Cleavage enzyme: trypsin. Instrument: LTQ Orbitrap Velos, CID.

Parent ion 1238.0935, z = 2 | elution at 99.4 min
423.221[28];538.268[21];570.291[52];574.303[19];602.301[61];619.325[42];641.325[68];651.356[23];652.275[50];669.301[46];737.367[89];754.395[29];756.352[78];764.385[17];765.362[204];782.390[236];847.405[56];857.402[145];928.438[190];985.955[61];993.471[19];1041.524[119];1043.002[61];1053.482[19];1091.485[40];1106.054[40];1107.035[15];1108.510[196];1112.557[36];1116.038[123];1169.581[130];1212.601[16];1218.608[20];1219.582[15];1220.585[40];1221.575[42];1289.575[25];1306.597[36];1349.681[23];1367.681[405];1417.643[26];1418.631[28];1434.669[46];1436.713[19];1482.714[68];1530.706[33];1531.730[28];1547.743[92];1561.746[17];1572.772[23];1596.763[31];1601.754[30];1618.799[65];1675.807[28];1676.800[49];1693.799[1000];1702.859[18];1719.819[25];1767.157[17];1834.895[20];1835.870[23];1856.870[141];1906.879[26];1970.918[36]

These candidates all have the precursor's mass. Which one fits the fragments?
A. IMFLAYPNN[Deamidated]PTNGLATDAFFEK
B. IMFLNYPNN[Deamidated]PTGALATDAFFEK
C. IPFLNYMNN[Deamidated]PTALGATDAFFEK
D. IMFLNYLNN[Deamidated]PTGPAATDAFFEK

Option: B; peptide: IMFLNYPNN[Deamidated]PTGALATDAFFEK. Ion types: b and y; matched: 16 for A, 27 for B, 17 for C and 19 for D.

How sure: high
Identified fragments:
y3: 423.221
internal FLNY: 538.268
y4: 570.291
b5-NH3: 602.301
b5: 619.325
y5: 641.325
a6: 754.395
y6: 756.352
b6-H2O: 764.385
b6-NH3: 765.362
b6: 782.390
y16^2: 847.405
y7: 857.402
y8: 928.438
y18^2: 985.955
b8: 993.471
y9: 1041.524
b9-NH3: 1091.485
y20-H2O^2: 1107.035
b9: 1108.510
y10: 1112.557
y20^2: 1116.038
y11: 1169.581
b11-NH3: 1289.575
b11: 1306.597
y13-H2O: 1349.681
y13: 1367.681
b13-NH3: 1417.643
b13: 1434.669
y14: 1482.714
b14-NH3: 1530.706
b14: 1547.743
y15: 1596.763
b15-NH3: 1601.754
b15: 1618.799
y16-H2O: 1675.807
y16-NH3: 1676.800
y16: 1693.799
b16: 1719.819
y17: 1856.870
y18: 1970.918